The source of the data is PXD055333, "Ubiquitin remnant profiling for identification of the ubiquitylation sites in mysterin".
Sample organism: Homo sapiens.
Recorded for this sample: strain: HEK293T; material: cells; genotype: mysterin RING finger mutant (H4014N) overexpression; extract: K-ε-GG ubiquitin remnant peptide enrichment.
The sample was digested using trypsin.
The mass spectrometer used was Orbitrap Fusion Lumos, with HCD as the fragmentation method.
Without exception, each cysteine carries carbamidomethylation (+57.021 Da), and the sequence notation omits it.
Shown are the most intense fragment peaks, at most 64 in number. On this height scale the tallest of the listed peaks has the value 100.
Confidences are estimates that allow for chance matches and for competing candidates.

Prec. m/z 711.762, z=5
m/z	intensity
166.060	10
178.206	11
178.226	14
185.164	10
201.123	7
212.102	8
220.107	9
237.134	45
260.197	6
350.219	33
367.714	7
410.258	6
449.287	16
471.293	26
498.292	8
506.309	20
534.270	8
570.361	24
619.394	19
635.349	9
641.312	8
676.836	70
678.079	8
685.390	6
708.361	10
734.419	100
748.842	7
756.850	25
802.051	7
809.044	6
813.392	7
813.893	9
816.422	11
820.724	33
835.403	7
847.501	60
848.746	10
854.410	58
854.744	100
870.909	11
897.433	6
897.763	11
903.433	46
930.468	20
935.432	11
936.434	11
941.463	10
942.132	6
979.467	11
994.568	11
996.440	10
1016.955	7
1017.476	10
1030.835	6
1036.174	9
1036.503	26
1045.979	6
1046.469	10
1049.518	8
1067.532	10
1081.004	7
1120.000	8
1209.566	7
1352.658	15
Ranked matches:
- VHLVGIDIFTGK(gg)KYEDICPSTHNMDVPNIK (80%)
- VHLVGIDIFTGKK(gg)YEDICPSTHNMDVPNIK (20%)
Precursor neutral mass: 3553.774 Da
Peak annotations under the best match:
* 212.102 = internal PN
* 237.134 = b2
* 260.197 = y2
* 350.219 = b3
* 367.714 = b7 2+
* 449.287 = b4
* 471.293 = y4
* 506.309 = b5
* 534.270 = y9 2+
* 570.361 = y5
* 619.394 = b6
* 676.836 = y12 2+
* 685.390 = y6
* 708.361 = p-NH3 5+
* 734.419 = b7
* 756.850 = y13 2+
* 813.392 = y14 2+
* 813.893 = y14 2+ isotope
* 816.422 = y7
* 820.724 = y20 3+
* 847.501 = b8
* 854.410 = y21 3+
* 854.744 = y21 3+ isotope
* 870.909 = y15 2+
* 903.433 = y22 3+
* 930.468 = y8
* 935.432 = y16 2+
* 979.467 = y24 3+
* 994.568 = b9
* 1016.955 = y17 2+
* 1036.174 = y26 3+
* 1036.503 = y26 3+ isotope
* 1049.518 = y9-H2O
* 1067.532 = y9
* 1081.004 = y18 2+
* 1352.658 = y12